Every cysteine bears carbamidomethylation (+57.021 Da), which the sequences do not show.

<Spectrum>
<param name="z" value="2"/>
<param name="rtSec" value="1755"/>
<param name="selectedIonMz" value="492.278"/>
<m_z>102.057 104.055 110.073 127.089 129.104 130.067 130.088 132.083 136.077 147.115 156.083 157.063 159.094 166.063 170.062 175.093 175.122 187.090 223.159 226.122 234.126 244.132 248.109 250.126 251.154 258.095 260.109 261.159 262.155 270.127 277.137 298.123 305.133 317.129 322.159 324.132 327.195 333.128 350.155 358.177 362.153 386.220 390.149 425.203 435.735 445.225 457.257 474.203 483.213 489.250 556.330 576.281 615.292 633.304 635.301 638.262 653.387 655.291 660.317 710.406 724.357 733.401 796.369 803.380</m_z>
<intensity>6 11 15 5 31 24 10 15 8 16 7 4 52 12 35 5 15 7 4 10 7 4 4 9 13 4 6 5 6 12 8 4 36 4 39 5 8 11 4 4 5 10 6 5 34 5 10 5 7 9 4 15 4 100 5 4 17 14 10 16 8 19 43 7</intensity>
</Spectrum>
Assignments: no assignments
Call: no peptide assigned
Neutral mass: 982.541 Da

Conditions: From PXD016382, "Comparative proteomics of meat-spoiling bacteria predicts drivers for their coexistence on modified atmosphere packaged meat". Conditions of this sample: material: bacterial cells; medium: meat simulation medium; time: exponential growth phase. Protein digestion was performed with trypsin. The instrument in this experiment was Q Exactive HF-X; ions were fragmented by HCD.